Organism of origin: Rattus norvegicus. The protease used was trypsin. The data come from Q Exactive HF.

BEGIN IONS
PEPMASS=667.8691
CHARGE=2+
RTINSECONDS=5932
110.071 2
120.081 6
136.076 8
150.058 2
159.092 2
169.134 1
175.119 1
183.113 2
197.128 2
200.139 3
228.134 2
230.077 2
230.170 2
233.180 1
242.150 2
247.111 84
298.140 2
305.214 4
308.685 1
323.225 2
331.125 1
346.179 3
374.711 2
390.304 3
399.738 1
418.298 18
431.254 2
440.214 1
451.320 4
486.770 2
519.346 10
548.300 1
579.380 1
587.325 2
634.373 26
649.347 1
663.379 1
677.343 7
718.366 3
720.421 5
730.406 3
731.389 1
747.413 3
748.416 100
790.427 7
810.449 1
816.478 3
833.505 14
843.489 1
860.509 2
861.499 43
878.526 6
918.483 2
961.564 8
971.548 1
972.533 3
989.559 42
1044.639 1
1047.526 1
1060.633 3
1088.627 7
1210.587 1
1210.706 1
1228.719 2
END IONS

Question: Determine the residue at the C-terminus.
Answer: Methionine, written M.

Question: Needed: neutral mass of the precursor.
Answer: Neutral mass: 1333.724 Da; formula: (m/z − 1.00728) × 2.

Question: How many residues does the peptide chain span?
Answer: Length: 9 residues.

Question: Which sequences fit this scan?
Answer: [+304.2071]-LTDNIQVPM, 99%

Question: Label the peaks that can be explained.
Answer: 150.058 -> y1, 169.134 -> internal VP-CO, 197.128 -> internal VP, 200.139 -> internal NI-CO, 228.134 -> internal NI, 230.077 -> internal DN, 242.150 -> internal IQ, 247.111 -> y2, 305.214 -> cleaved tag, 331.125 -> internal TDN, 346.179 -> y3, 390.304 -> a1, 418.298 -> b1, 519.346 -> b2, 587.325 -> y5, 634.373 -> b3, 720.421 -> a4, 730.406 -> b4-H2O, 731.389 -> b4-NH3, 748.416 -> b4, 833.505 -> a5, 843.489 -> b5-H2O, 861.499 -> b5, 961.564 -> a6, 971.548 -> b6-H2O, 972.533 -> b6-NH3, 989.559 -> b6, 1060.633 -> a7, 1088.627 -> b7

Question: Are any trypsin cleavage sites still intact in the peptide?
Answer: Count: 0.

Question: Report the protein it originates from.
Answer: AP-3 complex subunit beta (Ap3b2, A0ABK0LE23), residues 534 to 542.

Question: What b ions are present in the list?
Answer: b1, b2, b3, b4, b5, b6 and b7.

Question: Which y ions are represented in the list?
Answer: y1, y2, y3 and y5.